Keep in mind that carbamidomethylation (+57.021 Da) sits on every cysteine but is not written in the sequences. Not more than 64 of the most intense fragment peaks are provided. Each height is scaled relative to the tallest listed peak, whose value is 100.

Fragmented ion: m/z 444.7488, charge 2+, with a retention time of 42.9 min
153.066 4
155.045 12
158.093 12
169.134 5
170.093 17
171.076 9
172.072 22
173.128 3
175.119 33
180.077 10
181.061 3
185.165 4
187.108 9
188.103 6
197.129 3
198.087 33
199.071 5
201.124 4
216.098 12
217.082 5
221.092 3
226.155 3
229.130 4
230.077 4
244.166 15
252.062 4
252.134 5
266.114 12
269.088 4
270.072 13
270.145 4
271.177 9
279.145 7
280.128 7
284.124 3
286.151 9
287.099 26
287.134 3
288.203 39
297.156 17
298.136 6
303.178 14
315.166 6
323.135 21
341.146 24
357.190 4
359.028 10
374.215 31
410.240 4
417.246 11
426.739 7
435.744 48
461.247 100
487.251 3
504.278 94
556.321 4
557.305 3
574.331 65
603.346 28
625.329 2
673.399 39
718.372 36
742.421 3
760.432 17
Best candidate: QSVLSAGAR
Conf.: 99%
PTMs: none
Formula: C36H65N13O13
Monoisotopic mass: 887.4825 Da
Error: +0.6 ppm
Share of listed intensity explained: 50%
Cleavages seen: 7 of 8
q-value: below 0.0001
Source protein: Cell shape-determining protein MreB (mreB, Q5LWC2)
Location: 127-135
Species: Ruegeria pomeroyi
Precursor neutral mass: 887.483 Da
Peak labels:
  175.119 y1+
  303.178 y3+
  374.215 y4+
  461.247 y5+
  574.331 y6+
  673.399 y7+
  760.432 y8+
  216.098 b2+
  315.166 b3+
  158.093 y1-NH3+
  229.130 y2-NH3+
  286.151 y3-NH3+
  357.190 y4-NH3+
  556.321 y6-H2O+
  557.305 y6-NH3+
  742.421 y8-H2O+
  198.087 b2-H2O+
  199.071 b2-NH3+
  297.156 b3-H2O+
  410.240 b4-H2O+
  625.329 b7-H2O+
  188.103 a2+
  435.744 precursor-H2O++
  173.128 LS-CO internal
  187.108 SV internal
  201.124 LS internal
  287.134 SAGA internal
Probably co-isolated: GNDVSELR, charge 2, m/z 445.22; its peaks: b2+ 172.072, b3+ 287.099, y2+ 288.203, y3+ 417.246, y4+ 504.278, y5+ 603.346, y6+ 718.372

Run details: The study's record names Alteromonas macleodii and Ruegeria pomeroyi DSS-3. Sample details: strain: DSS-3; material: cells; medium: acetate. The digest was prepared with trypsin. Acquired on Orbitrap Fusion.